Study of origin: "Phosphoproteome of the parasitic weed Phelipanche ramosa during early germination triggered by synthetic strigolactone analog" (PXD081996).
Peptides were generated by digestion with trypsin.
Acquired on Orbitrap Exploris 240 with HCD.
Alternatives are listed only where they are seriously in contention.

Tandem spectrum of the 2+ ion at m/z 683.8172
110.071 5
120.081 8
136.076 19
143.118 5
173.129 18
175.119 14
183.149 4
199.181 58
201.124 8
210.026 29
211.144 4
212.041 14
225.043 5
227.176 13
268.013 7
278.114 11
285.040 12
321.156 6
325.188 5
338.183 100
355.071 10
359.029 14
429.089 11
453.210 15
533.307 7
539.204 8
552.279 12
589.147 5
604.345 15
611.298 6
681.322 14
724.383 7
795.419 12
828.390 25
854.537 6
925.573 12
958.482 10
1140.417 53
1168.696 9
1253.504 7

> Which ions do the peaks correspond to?
m/z 175.12: y1
m/z 338.18: y2
m/z 611.30: y5
m/z 724.38: y6
m/z 795.42: y7
m/z 958.48: y8
m/z 278.11: b3
m/z 321.16: y2-NH3
m/z 136.08: immonium Y

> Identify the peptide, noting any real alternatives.
YGGMYALAMAYR
Probability correct: 99%
Other candidates: nothing close

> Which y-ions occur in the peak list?
y1, y2, y5, y6, y7 and y8.

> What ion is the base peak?
The ion y2 gives the peak at m/z 338.183; it corresponds to the last 2 residues (YR), charge 1+.

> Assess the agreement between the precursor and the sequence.
Expected m/z 683.8178; deviation -0.8 ppm.

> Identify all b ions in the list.
b3.